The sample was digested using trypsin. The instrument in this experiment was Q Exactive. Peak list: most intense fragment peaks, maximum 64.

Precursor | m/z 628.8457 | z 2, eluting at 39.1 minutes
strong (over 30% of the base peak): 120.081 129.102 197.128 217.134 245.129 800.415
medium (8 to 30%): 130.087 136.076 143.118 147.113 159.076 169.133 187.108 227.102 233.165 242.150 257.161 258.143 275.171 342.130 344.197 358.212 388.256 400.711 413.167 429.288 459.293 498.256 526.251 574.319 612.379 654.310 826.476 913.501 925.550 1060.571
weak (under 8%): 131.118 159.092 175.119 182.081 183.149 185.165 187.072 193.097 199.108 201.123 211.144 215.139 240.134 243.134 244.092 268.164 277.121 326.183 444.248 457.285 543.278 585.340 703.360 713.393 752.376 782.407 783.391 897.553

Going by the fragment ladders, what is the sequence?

From precursor m/z 628.8457 and charge 2+, the neutral mass comes to 1255.677 Da.

For the y series, read from the C-terminus and start from water plus a proton (19.018):
y1 147.113: +128.095 = K
y2 275.171: +128.058 = Q
y3 388.256: +113.085 = L/I
y4 459.293: +71.037 = A
y5 574.319: +115.026 = D
y6 703.360: +129.041 = E
y7 800.415: +97.055 = P
y8 913.501: +113.086 = L/I
y9 1060.571: +147.070 = F
Interval from the last y ion to the full peptide (MH+): 196.11 = a gap that fits P + V (order open)

Starting from a proton (1.007), the b series reads from the N-terminus:
b2 197.128: +196.121 = a gap that fits P + V (order open)
b3 344.197: +147.069 = F
b4 457.285: +113.088 = L/I

Sequence with mass gaps: [196.121]FLPEDALQK. L is written for L/I.

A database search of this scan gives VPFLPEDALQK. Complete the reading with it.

Gap 196.121 -> VP (196.121)
Its calculated mass is 1255.681 Da, and the precursor gives 1255.677.

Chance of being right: 99%
Annotation: 120.081 F immonium, 129.102 y1-H2O, 130.087 y1-NH3, 147.113 y1, 169.133 a2, 197.128 b2, 257.161 y2-H2O, 258.143 y2-NH3, 275.171 y2, 326.183 b3-H2O, 342.130 PED internal, 344.197 b3, 358.212 PFL internal, 388.256 y3, 400.711 y7++, 413.167 PEDA internal, 429.288 a4, 457.285 b4, 459.293 y4, 526.251 PEDAL internal, 574.319 y5, 654.310 PEDALQ internal, 703.360 y6, 782.407 y7-H2O, 783.391 y7-NH3, 800.415 y7, 913.501 y8, 1060.571 y9